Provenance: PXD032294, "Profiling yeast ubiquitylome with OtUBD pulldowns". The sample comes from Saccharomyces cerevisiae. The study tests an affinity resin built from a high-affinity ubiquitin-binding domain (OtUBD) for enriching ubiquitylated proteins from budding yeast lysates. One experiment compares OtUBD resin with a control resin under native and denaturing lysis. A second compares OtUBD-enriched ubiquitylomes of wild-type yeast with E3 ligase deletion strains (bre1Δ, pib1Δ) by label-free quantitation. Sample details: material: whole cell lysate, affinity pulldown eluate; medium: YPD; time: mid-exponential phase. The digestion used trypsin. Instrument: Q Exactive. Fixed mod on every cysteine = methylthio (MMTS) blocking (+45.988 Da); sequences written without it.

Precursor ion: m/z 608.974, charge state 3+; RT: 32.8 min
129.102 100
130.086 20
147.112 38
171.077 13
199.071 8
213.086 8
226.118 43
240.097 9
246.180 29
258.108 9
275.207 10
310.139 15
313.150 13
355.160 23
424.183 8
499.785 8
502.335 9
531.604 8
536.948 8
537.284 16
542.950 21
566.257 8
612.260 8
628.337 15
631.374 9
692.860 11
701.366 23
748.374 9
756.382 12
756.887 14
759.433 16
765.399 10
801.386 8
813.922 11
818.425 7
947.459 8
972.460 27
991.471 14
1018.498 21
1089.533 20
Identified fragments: y1 +K (147.112) | y2 +K (275.207) | y4 +NL (502.335) | y5 +E (631.374) | y6 +Q (759.433) | y11++ (701.366) | y12++ +Q (765.399) | y13++ +P (813.922) | y13+++ (542.950) | b2 +(-17.03)-QS (199.071) | b4 +PQ (424.183) | y1-H2O (129.102) | y1-NH3 (130.086) | y8-NH3++ (499.785) | y10-NH3++ (628.337) | y11-NH3++ (692.860) | y12-H2O++ (756.382) | y12-NH3++ (756.887) | a2 (171.077) | int SPQ (313.150) | int PQE (355.160) | int PQEQE (612.260)
Matches:
1) (-17.03)-QSPQEQEQKQENLKK: 99%
Modified residues: cyclisation to pyroglutamate on the N-terminus
Molecular formula: C76H125N23O29
Matched intensity: 60%
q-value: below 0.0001
Source protein: High-affinity glutamine permease (GNP1, P48813)
Protein positions: 133-147
Observed mass: 1823.900 Da
Apparently also in the isolation window: KAAEEAGVTDVK, 2+, precursor 609.32. Ions: y2 (246.180) | y8 (818.425) | y9 (947.459) | b10 (972.460) | y10 (1018.498) | y11 (1089.533)